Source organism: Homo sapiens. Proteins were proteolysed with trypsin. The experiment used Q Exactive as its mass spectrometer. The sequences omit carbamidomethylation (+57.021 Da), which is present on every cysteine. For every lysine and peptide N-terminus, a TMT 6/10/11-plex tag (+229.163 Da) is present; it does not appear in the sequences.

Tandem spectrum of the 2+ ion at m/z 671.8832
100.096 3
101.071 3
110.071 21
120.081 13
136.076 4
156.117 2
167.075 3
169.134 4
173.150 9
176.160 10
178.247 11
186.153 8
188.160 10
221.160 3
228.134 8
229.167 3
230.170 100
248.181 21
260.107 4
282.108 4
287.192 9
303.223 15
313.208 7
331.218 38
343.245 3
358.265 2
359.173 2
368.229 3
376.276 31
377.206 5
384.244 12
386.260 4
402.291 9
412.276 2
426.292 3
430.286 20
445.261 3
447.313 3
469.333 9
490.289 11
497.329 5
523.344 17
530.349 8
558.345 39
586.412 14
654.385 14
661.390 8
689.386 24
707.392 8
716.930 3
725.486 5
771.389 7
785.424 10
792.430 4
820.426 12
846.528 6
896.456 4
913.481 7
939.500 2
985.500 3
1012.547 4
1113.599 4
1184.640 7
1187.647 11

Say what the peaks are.
immonium Q = 101.07; immonium F = 120.08; internal VQ = 228.13; tag ion = 230.17; internal QM = 260.11; a1 = 303.22; b1 = 331.22; y1-18 = 358.27; internal VQM = 359.17; y1 = 376.28; a2 = 402.29; b2-18 = 412.28; b2 = 430.29; y2 = 523.34; a3 = 530.35; b3 = 558.35; y3 = 654.39; a4 = 661.39; b4 = 689.39; y4 = 785.42; a5 = 792.43; b5 = 820.43; y5-17 = 896.46; y5 = 913.48; y6 = 1012.55

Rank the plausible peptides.
#1 TVQMMFK	99%

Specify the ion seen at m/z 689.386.
Peak m/z 689.386 -> b4: the first 4 residues (TVQM), charge 1+.

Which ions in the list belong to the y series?
y1, y2, y3, y4, y5 and y6.

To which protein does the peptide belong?
Serpin B8 (SERPINB8, P50452), residues 193 to 199.

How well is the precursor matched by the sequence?
The calculated m/z comes out at 671.8850, for an error of -2.7 ppm.